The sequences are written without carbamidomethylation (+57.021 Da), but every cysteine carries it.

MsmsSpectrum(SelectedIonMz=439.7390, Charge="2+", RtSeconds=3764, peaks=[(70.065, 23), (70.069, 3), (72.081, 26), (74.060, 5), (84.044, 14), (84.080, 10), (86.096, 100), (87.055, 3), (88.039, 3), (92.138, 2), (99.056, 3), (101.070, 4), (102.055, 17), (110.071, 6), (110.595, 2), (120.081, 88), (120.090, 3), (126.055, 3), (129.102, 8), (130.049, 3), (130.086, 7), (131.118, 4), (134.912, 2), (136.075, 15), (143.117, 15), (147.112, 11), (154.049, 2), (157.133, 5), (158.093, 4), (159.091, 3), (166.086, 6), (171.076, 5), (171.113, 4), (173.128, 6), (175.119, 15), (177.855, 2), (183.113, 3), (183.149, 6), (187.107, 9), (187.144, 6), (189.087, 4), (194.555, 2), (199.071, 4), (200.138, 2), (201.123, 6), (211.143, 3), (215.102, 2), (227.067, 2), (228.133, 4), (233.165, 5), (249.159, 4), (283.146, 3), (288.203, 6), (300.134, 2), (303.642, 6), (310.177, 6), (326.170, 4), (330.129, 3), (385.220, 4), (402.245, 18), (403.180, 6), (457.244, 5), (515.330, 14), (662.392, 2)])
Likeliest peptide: ESFLNLR
Match confidence: confident, 98%
Mods: none
Formula: C39H63N11O12
Calculated monoisotopic mass: 877.4658 Da
Mass error: -2.6 ppm
Bond coverage: 5 of 6
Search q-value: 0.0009
Residues the ladder does not order: E1-S2
Assignments: 175.119: y1, 288.203: y2, 402.245: y3, 515.330: y4, 662.392: y5, 158.093: y1-NH3, 385.220: y3-NH3, 199.071: b2-H2O, 102.055: a1, 189.087: a2, 200.138: internal LN-CO, 228.133: internal LN, 84.044: Imm-E-H2O, 86.096: Imm-L/I, 87.055: Imm-N, 120.081: Imm-F

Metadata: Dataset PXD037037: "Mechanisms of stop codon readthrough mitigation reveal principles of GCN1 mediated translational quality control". Organisms in this study: Caenorhabditis elegans and Homo sapiens. Enzyme used for proteolysis: trypsin. Instrument used: Q Exactive HF. Fragmentation used: HCD.